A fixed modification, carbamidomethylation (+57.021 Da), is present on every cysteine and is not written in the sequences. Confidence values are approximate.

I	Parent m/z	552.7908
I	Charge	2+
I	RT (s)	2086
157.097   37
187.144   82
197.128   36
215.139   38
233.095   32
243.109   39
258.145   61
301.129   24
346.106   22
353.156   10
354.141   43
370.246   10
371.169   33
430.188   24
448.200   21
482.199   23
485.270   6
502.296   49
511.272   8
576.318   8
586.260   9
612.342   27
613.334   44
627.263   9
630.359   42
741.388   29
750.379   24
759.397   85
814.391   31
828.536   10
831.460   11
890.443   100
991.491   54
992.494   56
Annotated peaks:
502.30: y4
630.36: y5
759.40: y6
890.44: y7
991.49: y8
215.14: b2
370.25: y3-H2O
485.27: y4-NH3
613.33: y5-NH3
741.39: y6-H2O
197.13: b2-H2O
586.26: b5-NH3
187.14: a2
233.10: internal TM
243.11: internal QN
371.17: internal QNQ
992.49: y8 M+1
Rank 1: ITMEQNQIK
Match confidence: firm
Molecular formula: C46H81N13O16S | Calculated monoisotopic mass: 1103.5645 Da | Precursor error: +2.3 ppm | Intensity explained: 66% | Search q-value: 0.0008 | Protein: Apolipoprotein B-100 (LOC106571178, A0A1S3M854) | Species: Salmo salar | Order taken from the database: N6-K9

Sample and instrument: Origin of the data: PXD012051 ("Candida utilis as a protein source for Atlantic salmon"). Sample species: Salmo salar. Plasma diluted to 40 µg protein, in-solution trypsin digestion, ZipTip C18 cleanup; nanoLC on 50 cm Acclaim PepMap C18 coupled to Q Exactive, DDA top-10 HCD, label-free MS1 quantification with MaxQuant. Conditions of this sample: material: blood plasma. Enzyme: trypsin. MS instrument: Q Exactive.